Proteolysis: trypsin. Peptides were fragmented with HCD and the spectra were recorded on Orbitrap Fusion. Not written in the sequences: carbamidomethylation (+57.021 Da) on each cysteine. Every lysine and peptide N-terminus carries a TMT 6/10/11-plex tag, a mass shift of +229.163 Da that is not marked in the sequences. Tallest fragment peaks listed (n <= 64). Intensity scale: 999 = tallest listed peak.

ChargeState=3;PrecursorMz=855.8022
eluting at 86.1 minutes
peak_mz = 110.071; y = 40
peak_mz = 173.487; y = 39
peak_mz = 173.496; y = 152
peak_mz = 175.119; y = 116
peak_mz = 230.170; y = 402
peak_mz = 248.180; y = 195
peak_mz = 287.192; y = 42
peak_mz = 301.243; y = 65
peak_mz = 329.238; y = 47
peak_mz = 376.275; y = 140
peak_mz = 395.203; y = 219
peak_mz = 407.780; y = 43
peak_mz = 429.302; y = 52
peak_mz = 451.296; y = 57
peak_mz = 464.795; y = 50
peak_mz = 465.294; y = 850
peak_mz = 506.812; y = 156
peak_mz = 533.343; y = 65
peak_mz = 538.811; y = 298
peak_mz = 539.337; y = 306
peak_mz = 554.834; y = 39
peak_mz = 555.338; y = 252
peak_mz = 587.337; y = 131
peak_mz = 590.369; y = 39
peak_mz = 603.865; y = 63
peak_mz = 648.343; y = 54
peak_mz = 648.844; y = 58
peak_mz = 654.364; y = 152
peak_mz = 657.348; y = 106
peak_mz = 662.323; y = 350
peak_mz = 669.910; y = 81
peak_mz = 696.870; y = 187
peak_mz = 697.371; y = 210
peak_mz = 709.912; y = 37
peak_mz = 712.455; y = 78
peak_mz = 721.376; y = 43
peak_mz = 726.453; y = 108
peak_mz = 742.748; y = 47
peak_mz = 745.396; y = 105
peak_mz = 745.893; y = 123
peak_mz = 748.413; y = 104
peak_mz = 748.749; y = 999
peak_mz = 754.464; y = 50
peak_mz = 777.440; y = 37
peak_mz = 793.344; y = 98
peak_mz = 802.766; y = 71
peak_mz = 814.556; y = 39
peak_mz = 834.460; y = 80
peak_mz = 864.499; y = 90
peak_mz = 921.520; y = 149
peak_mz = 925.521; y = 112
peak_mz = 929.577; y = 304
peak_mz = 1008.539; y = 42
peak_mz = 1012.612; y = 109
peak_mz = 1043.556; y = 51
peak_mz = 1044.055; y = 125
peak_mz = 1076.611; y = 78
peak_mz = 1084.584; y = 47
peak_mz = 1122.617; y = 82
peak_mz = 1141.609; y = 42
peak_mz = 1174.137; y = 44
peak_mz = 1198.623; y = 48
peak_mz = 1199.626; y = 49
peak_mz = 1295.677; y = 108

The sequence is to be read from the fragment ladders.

A precursor at m/z 855.8022 with charge 3+ means a neutral mass of 2564.385 Da.

The y series is read from the C-terminus and starts from water plus a proton (19.018):
y1 376.275: +357.257 = K(+229.16)
y2 539.337: +163.062 = Y
y3 654.364: +115.027 = D
y5 864.499: +210.135 = a gap that fits L/I + P (order open)
y6 921.520: +57.021 = G
y7 1084.584: +163.064 = Y
y8 1141.609: +57.025 = G
y9 1198.623: +57.014 = G
y10 1295.677: +97.054 = P
Step from the final y ion to the whole peptide (MH+): 1269.72 = a gap, left open

b ladder, read from the N-terminal end, beginning with a proton (1.007):
b1 329.238: +328.231 = V with the terminal +229.16
b3 814.556: +485.318 = a gap that fits K(+229.16) + Q (order open)
b4 929.577: +115.021 = D
b5 1076.611: +147.034 = M(+15.99)

Given the precursor mass, the b ion at 1076.611 and the y ion at 1295.677 break bonds that are 194.11 apart: a gap consistent with P + P

Together the steps give V{485.318}DM[Oxidation]{194.11}PGGYG{210.135}DYK, with each open stretch written as its mass.

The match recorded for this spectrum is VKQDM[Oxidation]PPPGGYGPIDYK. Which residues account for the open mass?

K[TMT6plex]Q accounts for the 485.318 gap (calc. 485.316).
PP accounts for the 194.11 gap (calc. 194.106).
PI accounts for the 210.135 gap (calc. 210.137).
Its calculated mass is 2564.392 Da, and the precursor gives 2564.385.

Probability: 99%
Fragment assignments: tag ion (230.17), a1 (301.24), b1 (329.24), y1 (376.28), b3++ (407.78), b4++ (465.29), b5++ (538.81), y2 (539.34), b6++ (587.34), y10++ (648.34), y10++ 13C (648.84), y3 (654.36), y11++ (696.87), y11++ 13C (697.37), y12++ (745.40), y12++ 13C (745.89), b3 (814.56), y5 (864.50), y6 (921.52), b4 (929.58), b5-CH4SO (1012.61), b5 (1076.61), y7 (1084.58), y8 (1141.61), y9 (1198.62), y9 13C (1199.63), y10 (1295.68)